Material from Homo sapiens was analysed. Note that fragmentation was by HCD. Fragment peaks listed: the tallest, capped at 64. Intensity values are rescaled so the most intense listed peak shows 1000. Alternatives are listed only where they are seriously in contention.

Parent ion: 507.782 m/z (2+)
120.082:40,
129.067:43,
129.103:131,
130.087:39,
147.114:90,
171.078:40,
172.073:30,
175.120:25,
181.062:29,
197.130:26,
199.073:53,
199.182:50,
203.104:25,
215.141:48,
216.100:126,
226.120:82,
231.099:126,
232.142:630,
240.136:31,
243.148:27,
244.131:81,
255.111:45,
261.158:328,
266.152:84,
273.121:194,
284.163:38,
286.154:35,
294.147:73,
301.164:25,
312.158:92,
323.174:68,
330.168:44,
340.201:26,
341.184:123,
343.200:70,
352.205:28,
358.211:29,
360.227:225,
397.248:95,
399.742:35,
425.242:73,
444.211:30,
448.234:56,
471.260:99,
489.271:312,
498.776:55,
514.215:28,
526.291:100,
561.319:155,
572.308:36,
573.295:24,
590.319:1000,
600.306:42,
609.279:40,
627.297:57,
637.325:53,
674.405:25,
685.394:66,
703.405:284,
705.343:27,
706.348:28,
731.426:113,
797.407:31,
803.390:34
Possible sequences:
#1 (-17.03)-QSLLTEVNK, very strong
Elemental formula: C44H75N11O16; Share of listed intensity explained: 63%; Backbone bonds with an ion: 7 of 8
Fragment ions:
y1-H2O: 129.10
y1-NH3: 130.09
y1: 147.11
a2: 171.08
b2-H2O: 181.06
int LT-H2O: 197.13
b2: 199.07
int TE-CO: 203.10
int LT: 215.14
int TE: 231.10
y2-H2O: 243.15
y2-NH3: 244.13
y2: 261.16
a3: 284.16
b3-H2O: 294.15
b3: 312.16
int TEV: 330.17
y3-NH3: 343.20
y6^2+: 352.21
y3: 360.23
a4: 397.25
y7-H2O^2+: 399.74
b4: 425.24
int TEVN: 444.21
y4-H2O: 471.26
y4: 489.27
parent-H2O^2+: 498.78
b5: 526.29
y5-H2O: 572.31
y5-NH3: 573.30
y5: 590.32
b6-H2O: 637.33
y6-H2O: 685.39
y6: 703.41